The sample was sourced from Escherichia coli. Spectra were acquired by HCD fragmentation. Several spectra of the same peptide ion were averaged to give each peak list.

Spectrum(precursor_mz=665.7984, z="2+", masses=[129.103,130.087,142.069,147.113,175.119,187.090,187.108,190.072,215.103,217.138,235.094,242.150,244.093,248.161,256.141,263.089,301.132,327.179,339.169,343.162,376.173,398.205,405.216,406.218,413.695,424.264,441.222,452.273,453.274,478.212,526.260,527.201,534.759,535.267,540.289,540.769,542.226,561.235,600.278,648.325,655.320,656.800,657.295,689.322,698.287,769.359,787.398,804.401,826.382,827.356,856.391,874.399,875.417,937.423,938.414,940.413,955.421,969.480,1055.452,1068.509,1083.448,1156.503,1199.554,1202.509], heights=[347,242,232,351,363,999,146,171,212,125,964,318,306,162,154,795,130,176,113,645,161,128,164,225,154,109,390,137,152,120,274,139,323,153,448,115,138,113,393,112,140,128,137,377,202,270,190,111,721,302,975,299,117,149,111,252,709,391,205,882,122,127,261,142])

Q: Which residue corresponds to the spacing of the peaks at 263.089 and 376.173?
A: The spacing comes out at 113.084. That corresponds to leucine or isoleucine (L/I), residue mass 113.084.

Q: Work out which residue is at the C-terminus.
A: K (lysine).

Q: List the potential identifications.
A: MMLEHYQQTK plus a sodium ion in place of a proton (+21.982 Da), site not determined
Match confidence: 99%

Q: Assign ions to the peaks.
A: 235.094 a2; 1068.509 y8; 263.089 b2; 955.421 y7; 600.278 y9(2+); 147.113 y1; 129.103 y1-18; 534.759 y8(2+); 1199.554 y9; 130.087 y1-17; 1055.452 a8; 248.161 y2; 376.173 b3; 535.267 y8(2+) iso1; 937.423 y7-18; 527.201 b4; 542.226 b8(2+); 657.295 precursor-18(2+) iso1; 656.800 precursor-18(2+); 1083.448 b8; 478.212 y7(2+); 938.414 y7-18 iso1; 804.401 y6

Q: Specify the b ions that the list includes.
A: b2, b3, b4 and b8.

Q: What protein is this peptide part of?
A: Aldehyde dehydrogenase B (aldB, P37685), residues 489 to 498.

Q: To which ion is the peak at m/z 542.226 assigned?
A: The signal at m/z 542.226 corresponds to b8(2+), namely the first 8 residues (MMLEHYQQ), charge 2+.

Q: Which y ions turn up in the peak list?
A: y1, y2, y6, y7, y8 and y9.